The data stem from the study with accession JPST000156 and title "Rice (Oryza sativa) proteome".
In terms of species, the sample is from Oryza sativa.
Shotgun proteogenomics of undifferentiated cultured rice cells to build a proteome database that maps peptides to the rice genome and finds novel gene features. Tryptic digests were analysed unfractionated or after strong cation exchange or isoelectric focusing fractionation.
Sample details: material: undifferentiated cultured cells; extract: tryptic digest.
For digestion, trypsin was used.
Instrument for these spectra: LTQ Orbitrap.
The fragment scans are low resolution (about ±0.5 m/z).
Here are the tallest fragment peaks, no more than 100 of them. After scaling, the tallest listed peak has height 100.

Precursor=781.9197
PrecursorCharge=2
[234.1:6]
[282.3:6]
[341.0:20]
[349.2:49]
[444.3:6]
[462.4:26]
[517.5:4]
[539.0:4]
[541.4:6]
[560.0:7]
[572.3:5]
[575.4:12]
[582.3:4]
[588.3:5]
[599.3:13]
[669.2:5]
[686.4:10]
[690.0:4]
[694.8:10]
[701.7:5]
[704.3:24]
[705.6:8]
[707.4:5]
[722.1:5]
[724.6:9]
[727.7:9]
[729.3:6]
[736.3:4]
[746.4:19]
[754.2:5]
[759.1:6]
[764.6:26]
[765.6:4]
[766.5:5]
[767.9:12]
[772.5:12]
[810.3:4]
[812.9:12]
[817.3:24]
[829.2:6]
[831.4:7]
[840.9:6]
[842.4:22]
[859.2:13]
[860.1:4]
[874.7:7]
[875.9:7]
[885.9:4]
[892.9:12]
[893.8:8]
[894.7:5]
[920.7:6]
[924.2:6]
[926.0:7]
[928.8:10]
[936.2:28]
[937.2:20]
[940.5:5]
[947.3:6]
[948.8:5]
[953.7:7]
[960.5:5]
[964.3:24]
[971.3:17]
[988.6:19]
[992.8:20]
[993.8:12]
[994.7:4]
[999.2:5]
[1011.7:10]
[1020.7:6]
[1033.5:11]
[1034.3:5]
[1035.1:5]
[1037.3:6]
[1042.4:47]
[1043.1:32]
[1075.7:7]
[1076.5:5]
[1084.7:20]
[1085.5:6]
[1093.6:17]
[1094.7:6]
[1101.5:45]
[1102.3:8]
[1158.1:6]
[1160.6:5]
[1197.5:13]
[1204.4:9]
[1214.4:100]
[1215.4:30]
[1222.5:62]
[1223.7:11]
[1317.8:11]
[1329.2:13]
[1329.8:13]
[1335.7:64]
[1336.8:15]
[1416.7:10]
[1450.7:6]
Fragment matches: 234.1 is y2; 341.0 is b3; 349.2 is y3; 444.3 is y4-18; 462.4 is y4; 575.4 is y5; 582.3 is b5-17; 599.3 is b5; 704.3 is y6; 729.3 is b6-17; 746.4 is b6; 817.3 is y7; 831.4 is a7; 842.4 is b7-17; 859.2 is b7; 860.1 is b7 13C; 960.5 is a8; 964.3 is y8; 971.3 is b8-17; 988.6 is b8; 1076.5 is y9-17; 1093.6 is y9; 1094.7 is y9 13C; 1101.5 is b9; 1102.3 is b9 13C; 1197.5 is b10-17; 1214.4 is b10; 1215.4 is b10 13C; 1222.5 is y10; 1329.8 is b11; 1335.7 is y11; 1336.8 is y11 13C; 1416.7 is b12
Peptide matches:
1) NLIEEFLEILDSK	99%
Mods: none | Formula: C71H115N15O24 | Error: +0.6 ppm | Bond coverage: 11 of 12 | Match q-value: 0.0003 | Measured neutral mass: 1561.825 Da